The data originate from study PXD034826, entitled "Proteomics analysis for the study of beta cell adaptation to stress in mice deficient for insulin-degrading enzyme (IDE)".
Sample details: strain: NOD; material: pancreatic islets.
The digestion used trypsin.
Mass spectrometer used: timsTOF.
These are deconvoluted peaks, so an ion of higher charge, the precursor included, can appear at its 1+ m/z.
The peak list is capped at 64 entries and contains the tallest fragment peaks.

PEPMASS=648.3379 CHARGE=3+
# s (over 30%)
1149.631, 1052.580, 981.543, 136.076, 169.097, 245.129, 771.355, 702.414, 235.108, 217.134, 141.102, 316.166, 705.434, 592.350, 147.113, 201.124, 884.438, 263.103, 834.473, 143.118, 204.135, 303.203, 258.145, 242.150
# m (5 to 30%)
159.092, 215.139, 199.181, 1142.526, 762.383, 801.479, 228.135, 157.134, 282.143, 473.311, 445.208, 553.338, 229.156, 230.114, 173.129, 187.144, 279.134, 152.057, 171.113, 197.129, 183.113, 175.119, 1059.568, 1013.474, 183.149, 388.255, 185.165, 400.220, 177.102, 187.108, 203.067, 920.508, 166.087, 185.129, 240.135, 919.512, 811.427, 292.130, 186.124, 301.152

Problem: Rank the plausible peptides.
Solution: SDEPKDVIEEVTQAVVGK
Match probability: 0.99
Could also be: none

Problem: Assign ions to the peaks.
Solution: y1 (147.113); y2 (204.135); y3 (303.203); y5 (473.311); y7 (702.414); y8 (801.479); y10 (1059.568); b2 (203.067); b5++ (279.134); b7 (771.355); b8 (884.438); b9 (1013.474); b10 (1142.526); y2-H2O (186.124); y2-NH3 (187.108); internal-TQA (301.152); internal-VTQA (400.220); internal-PKDVI (553.338)

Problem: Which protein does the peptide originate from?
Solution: Golgb1 protein (Golgb1, B2RWW2), residues 1767 to 1784.

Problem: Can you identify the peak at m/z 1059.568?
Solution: Ion y10 is the peak at m/z 1059.568: the last 10 residues (EEVTQAVVGK), charge 1+.